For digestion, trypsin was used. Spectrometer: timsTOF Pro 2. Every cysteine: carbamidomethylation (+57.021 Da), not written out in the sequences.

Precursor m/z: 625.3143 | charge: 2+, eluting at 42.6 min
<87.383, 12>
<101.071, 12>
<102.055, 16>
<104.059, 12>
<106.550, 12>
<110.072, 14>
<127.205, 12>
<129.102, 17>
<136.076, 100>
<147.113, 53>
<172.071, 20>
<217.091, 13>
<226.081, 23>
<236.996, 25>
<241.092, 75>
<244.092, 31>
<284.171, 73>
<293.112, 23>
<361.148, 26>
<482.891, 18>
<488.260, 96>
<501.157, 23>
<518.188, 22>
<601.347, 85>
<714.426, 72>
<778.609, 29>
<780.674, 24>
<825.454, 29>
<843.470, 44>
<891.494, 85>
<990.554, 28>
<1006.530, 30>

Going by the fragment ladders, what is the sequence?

Converting the precursor at m/z 625.3143 (2+) to neutral mass gives 1248.614 Da.

y ions, from the C-terminus, starting at water plus a proton (19.018):
y1 147.113: +128.095 = K
y2 284.171: +137.058 = H
y4 488.260: +204.089 = a gap that fits F + G (order open)
y5 601.347: +113.087 = L/I
y6 714.426: +113.079 = L/I
y7 843.470: +129.044 = E
y8 1006.530: +163.060 = Y
Step from the last y ion to MH+: 243.09 = a gap that fits D + Q, or E + N, or G + W (order open)

These singly charged ions give only part of the sequence: {243.09}YELL{204.089}HK. I and L are not distinguished.

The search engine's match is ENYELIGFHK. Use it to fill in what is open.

EN weighs 243.086, for the gap of 243.09.
GF weighs 204.090, for the gap of 204.089.
Total: 1248.614 Da calculated, 1248.614 Da from the precursor.

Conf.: 99%
Ions assigned: 136.08 = immonium Y; 488.26 = y4; 601.35 = y5; 284.17 = y2; 714.43 = y6; 147.11 = y1; 843.47 = y7; 244.09 = b2; 1006.53 = y8; 825.45 = y7-H2O; 293.11 = internal YE; 226.08 = b2-H2O; 518.19 = b4-H2O; 129.10 = y1-H2O; 102.06 = a1; 110.07 = immonium H